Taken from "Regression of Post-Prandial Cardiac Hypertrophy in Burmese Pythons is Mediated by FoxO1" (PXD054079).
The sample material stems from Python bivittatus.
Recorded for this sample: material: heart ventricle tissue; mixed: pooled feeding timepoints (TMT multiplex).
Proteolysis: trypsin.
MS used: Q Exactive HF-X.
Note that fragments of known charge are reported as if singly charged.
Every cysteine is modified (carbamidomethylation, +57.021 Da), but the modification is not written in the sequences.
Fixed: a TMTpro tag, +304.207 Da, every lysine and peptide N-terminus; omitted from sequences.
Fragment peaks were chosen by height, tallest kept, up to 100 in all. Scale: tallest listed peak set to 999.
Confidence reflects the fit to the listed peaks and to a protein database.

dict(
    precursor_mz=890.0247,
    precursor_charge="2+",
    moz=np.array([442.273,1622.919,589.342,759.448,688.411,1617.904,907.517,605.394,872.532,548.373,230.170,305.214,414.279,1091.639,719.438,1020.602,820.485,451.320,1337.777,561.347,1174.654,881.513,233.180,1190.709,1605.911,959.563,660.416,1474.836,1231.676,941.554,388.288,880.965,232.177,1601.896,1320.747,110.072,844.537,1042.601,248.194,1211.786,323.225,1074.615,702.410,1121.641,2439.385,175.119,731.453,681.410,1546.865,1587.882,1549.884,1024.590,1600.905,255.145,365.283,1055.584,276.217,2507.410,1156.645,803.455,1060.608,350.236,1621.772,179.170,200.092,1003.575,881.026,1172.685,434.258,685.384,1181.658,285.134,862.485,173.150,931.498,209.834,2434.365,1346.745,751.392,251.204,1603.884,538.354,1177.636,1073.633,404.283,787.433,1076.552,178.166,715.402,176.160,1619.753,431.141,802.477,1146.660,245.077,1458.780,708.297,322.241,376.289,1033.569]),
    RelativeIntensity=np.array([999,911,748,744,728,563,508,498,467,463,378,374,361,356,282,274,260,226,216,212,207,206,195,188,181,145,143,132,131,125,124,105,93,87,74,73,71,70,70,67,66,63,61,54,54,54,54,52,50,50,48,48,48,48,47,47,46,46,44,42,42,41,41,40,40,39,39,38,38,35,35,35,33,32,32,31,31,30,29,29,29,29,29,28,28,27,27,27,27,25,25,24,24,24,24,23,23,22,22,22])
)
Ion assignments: 110.072 = immonium H | 305.214 = tag ion | 414.279 = a1 | 442.273 = b1 | 451.320 = y1 | 548.373 = y2 | 561.347 = a2 | 589.342 = b2 | 605.394 = y3 | 660.416 = a3 | 688.411 = b3 | 702.410 = y4-17 | 719.438 = y4 | 731.453 = a4 | 759.448 = b4 | 802.477 = y5-18 | 803.455 = y5-17 | 820.485 = y5 | 844.537 = a5 | 872.532 = b5 | 881.026 = parent-18^2 | 881.513 = parent-17^2 | 907.517 = y6 | 941.554 = b6-18 | 959.563 = b6 | 1003.575 = y7-17 | 1020.602 = y7 | 1042.601 = b7-18 | 1060.608 = b7 | 1073.633 = y8-18 | 1074.615 = y8-17 | 1091.639 = y8 | 1146.660 = a8 | 1156.645 = b8-18 | 1174.654 = b8 | 1190.709 = y9 | 1231.676 = b9 | 1320.747 = y10-17 | 1337.777 = y10
Rank 1: HFVALSTNGPK, 0.99
Mods: only the fixed ones; Theoretical neutral mass: 1778.0336 Da; Precursor mass error: +0.7 ppm; Matched intensity: 67%; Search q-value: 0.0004; Protein match: Glucose-6-phosphate isomerase (GPI, A0A9F2WK37); Position in protein: 215-225; Precursor neutral mass: 1778.035 Da; Order not shown by the fragments: none